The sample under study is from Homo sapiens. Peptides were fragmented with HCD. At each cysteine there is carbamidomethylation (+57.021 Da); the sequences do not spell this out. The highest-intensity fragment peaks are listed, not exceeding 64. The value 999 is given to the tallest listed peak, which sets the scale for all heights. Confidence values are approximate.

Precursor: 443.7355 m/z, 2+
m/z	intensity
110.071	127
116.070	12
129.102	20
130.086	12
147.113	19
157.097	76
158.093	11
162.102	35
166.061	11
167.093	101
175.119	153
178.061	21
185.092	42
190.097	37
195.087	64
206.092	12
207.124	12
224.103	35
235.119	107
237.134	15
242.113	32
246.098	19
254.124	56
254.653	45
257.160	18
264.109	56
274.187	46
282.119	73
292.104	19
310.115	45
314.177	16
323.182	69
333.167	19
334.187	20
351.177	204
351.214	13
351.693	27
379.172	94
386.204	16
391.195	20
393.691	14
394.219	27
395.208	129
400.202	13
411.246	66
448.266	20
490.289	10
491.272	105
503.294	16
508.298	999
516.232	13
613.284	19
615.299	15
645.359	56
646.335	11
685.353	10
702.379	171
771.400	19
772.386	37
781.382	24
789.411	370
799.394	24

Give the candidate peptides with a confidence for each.
1) PSGHPHVR (0.99)

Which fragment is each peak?
immonium H at 110.071 | a(2) at 157.097 | y(1)-NH3 at 158.093 | int(GH-CO) at 167.093 | y(1) at 175.119 | b(2) at 185.092 | int(GH) at 195.087 | int(HP-CO) at 207.124 | b(3)-H2O at 224.103 | int(HP) at 235.119 | int(HV) at 237.134 | b(3) at 242.113 | y(4)²⁺ at 254.653 | y(2)-NH3 at 257.160 | int(SGH-H2O) at 264.109 | y(2) at 274.187 | int(SGH) at 282.119 | y(5)²⁺ at 323.182 | int(PHV) at 334.187 | a(4) at 351.177 | y(6)²⁺ at 351.693 | b(4) at 379.172 | y(7)-H2O²⁺ at 386.204 | y(3)-NH3 at 394.219 | y(7)²⁺ at 395.208 | y(3) at 411.246 | y(4)-H2O at 490.289 | y(4)-NH3 at 491.272 | y(4) at 508.298 | b(6) at 613.284 | y(5) at 645.359 | y(6)-NH3 at 685.353 | y(6) at 702.379 | y(7)-H2O at 771.400 | y(7)-NH3 at 772.386 | y(7) at 789.411

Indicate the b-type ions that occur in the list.
b2, b3, b4 and b6.

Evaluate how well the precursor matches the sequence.
The calculated m/z comes out at 443.7357, for an error of -0.5 ppm.

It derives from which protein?
Palladin (PALLD, Q8WX93), residues 1105 to 1112.

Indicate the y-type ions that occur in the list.
y1, y2, y3, y4, y5, y6 and y7.